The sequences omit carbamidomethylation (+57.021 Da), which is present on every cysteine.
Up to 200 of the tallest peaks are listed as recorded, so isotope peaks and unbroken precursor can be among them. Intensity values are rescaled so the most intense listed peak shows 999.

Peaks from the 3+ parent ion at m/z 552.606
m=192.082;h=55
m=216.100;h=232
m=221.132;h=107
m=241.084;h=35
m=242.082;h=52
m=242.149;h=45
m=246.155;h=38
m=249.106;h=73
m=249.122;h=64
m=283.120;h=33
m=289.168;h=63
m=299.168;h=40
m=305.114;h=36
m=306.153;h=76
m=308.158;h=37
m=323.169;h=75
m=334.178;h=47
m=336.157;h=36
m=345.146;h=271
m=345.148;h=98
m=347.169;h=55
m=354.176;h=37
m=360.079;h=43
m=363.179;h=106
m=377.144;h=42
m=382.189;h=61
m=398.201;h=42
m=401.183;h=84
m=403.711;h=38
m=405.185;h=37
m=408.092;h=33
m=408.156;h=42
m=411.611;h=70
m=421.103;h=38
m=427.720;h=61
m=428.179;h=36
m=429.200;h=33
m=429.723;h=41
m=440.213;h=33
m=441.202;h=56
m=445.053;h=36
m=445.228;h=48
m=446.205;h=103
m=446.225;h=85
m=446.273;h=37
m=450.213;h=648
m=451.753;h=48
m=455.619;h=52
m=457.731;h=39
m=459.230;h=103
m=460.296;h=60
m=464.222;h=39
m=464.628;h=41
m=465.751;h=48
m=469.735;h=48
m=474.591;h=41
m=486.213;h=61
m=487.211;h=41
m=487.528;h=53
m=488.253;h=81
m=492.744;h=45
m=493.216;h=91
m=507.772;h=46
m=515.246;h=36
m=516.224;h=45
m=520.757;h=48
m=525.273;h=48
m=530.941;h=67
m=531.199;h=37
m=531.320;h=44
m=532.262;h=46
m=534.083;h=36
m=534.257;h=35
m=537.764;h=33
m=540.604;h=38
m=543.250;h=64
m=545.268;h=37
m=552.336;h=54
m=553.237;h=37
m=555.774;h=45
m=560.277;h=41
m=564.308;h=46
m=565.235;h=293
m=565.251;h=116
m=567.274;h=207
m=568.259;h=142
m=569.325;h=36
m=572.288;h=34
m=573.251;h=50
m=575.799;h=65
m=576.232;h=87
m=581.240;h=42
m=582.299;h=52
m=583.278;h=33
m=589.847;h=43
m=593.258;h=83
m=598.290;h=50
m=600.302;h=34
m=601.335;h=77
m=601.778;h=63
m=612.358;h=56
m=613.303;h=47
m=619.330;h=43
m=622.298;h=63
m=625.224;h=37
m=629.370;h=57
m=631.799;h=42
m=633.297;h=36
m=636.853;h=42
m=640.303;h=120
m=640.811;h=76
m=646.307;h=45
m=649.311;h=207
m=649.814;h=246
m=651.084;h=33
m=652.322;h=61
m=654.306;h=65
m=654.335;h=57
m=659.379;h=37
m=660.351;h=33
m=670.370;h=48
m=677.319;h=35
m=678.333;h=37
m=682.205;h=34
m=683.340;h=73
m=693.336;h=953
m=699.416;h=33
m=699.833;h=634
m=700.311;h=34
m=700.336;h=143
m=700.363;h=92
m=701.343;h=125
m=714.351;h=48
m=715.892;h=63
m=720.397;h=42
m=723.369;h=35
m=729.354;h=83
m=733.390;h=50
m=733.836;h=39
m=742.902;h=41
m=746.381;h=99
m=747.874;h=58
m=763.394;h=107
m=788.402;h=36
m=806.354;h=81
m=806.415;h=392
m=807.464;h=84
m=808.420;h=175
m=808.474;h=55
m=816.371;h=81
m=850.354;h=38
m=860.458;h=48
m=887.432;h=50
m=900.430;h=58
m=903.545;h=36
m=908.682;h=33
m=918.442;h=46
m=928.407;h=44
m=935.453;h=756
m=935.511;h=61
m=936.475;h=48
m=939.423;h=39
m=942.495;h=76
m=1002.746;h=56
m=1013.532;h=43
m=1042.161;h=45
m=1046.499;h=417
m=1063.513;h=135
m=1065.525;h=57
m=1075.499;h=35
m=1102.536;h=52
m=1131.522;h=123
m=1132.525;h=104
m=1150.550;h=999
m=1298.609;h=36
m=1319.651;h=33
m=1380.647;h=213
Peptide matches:
* SGITFSQELKDSGMR: firm, 99%
Modifications: none
Theoretical neutral mass: 1654.7985 Da
Intensity explained: 44%
Cleavages seen: 11 of 14
Species: Escherichia coli
Residues the ladder does not order: S1-I3, M14-R15
Annotated peaks:
306.153  y2
363.179  y3
450.213  y4
565.235  y5
283.120  y5(2+)
693.336  y6
347.169  y6(2+)
806.415  y7
403.711  y7(2+)
935.453  y8
1063.513  y9
532.262  y9(2+)
1150.550  y10
649.311  y11(2+)
699.833  y12(2+)
788.402  y7-18
918.442  y8-17
459.230  y8-18(2+)
1046.499  y9-17
640.303  y11-18(2+)
1380.647  y12-18
747.874  y13-17(2+)
488.253  b5-18
249.122  internal TF
336.157  internal TFS
649.814  y11(2+) M+1
700.336  y12(2+) M+1

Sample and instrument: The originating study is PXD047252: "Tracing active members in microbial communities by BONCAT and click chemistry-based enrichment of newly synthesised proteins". The study covers Saccharomyces cerevisiae and Escherichia coli str. K-12 substr. W3110. Conditions of this sample: extract: newly synthesised protein eluate (amino acid-blocked streptavidin beads). The peptides come from proteins digested with trypsin. The instrument used was Bruker Daltonics timsTOF series.